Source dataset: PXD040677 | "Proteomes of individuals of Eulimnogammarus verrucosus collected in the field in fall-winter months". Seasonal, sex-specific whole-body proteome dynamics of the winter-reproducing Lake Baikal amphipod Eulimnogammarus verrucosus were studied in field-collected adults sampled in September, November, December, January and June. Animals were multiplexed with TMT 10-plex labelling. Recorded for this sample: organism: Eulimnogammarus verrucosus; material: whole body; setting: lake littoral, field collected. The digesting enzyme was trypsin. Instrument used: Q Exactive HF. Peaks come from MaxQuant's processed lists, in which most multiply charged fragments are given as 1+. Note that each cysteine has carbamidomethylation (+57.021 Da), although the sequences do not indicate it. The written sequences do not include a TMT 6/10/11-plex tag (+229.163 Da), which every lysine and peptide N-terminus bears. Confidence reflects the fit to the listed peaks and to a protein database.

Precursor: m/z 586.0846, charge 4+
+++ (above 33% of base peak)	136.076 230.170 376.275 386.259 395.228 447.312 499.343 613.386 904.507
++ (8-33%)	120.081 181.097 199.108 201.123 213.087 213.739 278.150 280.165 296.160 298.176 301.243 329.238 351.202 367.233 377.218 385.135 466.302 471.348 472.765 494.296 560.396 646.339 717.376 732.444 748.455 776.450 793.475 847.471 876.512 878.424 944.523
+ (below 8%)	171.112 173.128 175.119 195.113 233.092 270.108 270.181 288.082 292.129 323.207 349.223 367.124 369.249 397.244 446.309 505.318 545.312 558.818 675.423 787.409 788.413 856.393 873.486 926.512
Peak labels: 136.08 is immonium Y; 171.11 is internal GI; 173.13 is internal TV-CO; 181.10 is internal PT-H2O; 195.11 is internal PP; 199.11 is internal PT; 201.12 is internal TV; 213.09 is internal PN(deam); 230.17 is tag ion; 270.11 is internal PN(deam)G; 278.15 is internal PPT-H2O; 280.17 is internal PTV-H2O; 288.08 is internal N(deam)GD; 292.13 is internal YQ; 296.16 is internal PPT; 298.18 is internal PTV; 301.24 is a1; 329.24 is b1; 376.28 is y1; 385.14 is internal PN(deam)GD; 386.26 is b2; 395.23 is internal PPTV; 397.24 is internal PTVV; 447.31 is y2; 471.35 is a3; 472.77 is y7++; 494.30 is internal PPTVV; 499.34 is b3; 560.40 is y3; 613.39 is b4; 675.42 is y4; 732.44 is y5; 748.46 is a5; 776.45 is b5; 847.47 is y6; 876.51 is a6; 904.51 is b6; 926.51 is y7-H2O; 944.52 is y7
Interpretation: VGINYQPPTVVPN(deam)GDLAK (confidence 99%)
Modifications: deamidation on N13
Formula: C101[13C]8H175N23[15N]2O31
Theoretical neutral mass: 2340.3095 Da
Precursor error: -0.1 ppm
Matched intensity: 82%
Neutral mass: 2340.309 Da